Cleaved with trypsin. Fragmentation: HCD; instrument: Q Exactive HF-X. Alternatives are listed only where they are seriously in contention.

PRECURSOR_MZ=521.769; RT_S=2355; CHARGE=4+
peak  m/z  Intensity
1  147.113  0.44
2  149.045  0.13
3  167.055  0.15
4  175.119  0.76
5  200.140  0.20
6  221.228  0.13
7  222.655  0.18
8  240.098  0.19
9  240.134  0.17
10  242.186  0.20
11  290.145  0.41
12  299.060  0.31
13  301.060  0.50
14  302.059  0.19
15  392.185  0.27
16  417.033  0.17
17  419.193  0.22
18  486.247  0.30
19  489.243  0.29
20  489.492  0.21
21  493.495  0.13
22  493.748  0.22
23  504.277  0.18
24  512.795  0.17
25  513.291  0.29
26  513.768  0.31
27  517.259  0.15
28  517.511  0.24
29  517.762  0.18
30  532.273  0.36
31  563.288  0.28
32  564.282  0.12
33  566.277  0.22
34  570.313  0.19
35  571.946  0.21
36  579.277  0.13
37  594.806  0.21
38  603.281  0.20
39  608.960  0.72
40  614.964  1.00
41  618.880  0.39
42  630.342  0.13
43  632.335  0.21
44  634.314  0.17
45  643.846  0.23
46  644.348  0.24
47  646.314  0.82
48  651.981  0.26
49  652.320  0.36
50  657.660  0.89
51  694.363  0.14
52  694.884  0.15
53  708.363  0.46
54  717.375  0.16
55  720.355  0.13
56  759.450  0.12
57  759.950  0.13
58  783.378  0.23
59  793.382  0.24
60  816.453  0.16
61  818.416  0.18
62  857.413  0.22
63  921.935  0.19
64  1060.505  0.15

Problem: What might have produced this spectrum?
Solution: LKEQEFREQIHNLEDR (high, 99%)

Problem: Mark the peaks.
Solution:
m/z 614.96: y14+++
m/z 657.66: y15+++
m/z 646.31: y5
m/z 175.12: y1
m/z 290.15: y2
m/z 532.27: y4
m/z 486.25: y11+++
m/z 392.19: y6++
m/z 517.51: precursor-NH3++++
m/z 793.38: y12++
m/z 783.38: y6
m/z 493.75: y15++++ 13C
m/z 419.19: y3
m/z 857.41: y13++
m/z 594.81: b9++
m/z 571.95: y13+++
m/z 242.19: b2
m/z 921.94: y14++
m/z 517.76: precursor-NH3++++ 13C
m/z 517.26: precursor-H2O++++
m/z 720.36: y11-NH3++
m/z 493.50: y15++++